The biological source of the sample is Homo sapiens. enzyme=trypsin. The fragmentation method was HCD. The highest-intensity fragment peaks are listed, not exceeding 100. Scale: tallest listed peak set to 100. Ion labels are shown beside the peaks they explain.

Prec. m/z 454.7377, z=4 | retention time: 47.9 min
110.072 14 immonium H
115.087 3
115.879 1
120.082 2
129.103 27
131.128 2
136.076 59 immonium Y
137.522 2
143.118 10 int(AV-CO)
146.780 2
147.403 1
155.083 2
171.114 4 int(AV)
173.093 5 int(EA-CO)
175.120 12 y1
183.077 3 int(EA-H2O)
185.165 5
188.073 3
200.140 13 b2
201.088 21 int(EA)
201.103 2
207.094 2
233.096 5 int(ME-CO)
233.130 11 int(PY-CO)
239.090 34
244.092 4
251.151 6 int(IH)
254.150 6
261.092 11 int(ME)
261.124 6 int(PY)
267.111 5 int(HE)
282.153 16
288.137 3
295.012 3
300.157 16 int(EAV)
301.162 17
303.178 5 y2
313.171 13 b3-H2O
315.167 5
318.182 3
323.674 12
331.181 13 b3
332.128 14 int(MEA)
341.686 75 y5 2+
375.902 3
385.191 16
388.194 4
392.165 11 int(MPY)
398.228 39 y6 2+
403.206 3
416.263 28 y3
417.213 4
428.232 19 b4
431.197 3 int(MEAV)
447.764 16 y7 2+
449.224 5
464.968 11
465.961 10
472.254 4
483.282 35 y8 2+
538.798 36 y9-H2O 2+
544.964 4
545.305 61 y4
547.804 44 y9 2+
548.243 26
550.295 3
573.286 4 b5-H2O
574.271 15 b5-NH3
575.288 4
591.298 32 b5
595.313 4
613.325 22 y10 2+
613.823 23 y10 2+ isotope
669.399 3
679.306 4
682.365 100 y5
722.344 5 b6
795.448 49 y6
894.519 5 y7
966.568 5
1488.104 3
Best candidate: AKMPYMEAVIHEIQR
Reliability: 0.99
Could also be: none found
Calculated mass: 1814.9171 Da
Error: +2.5 ppm
Explained intensity: 76%
Cleavages seen: 13 of 14
Species: Homo sapiens
Measured neutral mass: 1814.922 Da
Residues whose order the peaks leave open: A1-K2